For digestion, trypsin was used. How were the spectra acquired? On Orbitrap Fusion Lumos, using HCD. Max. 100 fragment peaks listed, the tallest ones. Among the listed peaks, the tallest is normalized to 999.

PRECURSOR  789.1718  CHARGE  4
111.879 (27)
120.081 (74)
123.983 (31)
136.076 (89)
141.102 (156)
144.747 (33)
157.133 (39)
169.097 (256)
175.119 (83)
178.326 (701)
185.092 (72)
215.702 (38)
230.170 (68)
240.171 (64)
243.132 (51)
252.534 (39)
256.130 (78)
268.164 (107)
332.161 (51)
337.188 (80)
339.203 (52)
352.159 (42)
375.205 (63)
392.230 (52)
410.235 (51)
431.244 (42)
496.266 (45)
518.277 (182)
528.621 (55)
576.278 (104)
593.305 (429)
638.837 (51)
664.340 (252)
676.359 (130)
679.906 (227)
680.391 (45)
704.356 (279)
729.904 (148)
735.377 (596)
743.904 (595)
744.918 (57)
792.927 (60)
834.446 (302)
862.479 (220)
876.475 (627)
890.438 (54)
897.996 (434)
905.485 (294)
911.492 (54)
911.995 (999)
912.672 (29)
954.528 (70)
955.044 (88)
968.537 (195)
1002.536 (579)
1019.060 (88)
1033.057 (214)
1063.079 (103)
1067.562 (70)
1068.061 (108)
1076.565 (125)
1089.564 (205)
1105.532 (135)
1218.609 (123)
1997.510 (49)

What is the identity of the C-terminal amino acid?
Residue: arginine (R).

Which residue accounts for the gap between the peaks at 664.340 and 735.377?
Here the gap is 71.037, a match for alanine (A) with its residue mass of 71.037.

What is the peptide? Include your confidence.
* (tmt)-GGSSWPGYVRPLPPAAIESPAVAAPAYSR (prob. 0.99)

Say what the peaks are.
175.12 [y1]; 593.31 [y5]; 664.34 [y6]; 735.38 [y7]; 834.45 [y8]; 905.49 [y9]; 1002.54 [y10]; 1089.56 [y11]; 1218.61 [y12]; 431.24 [b3]; 518.28 [b4]; 704.36 [b5]; 638.84 [b10 2+]; 743.90 [b12 2+]; 876.48 [b15 2+]; 912.00 [b16 2+]; 968.54 [b17 2+]; 1033.06 [b18 2+]; 1076.57 [b19 2+]; 576.28 [y5-NH3]; 1067.56 [b19-H2O 2+]; 1068.06 [b19-NH3 2+]; 676.36 [a5]; 141.10 [internal PA-CO]; 169.10 [internal PA]; 185.09 [internal SP]; 243.13 [internal IE]; 256.13 [internal SPA]; 268.16 [internal PAV]; 332.16 [internal PAY]; 337.19 [internal PPAA]; 339.20 [internal PAVA]; 136.08 [Y immonium]; 230.17 [tag ion]

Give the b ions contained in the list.
b3, b4, b5, b10, b12, b15, b16, b17, b18 and b19.

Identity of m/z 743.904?
The peak at m/z 743.904 is b12 2+: the first 12 residues (GGSSWPGYVRPL), charge 2+.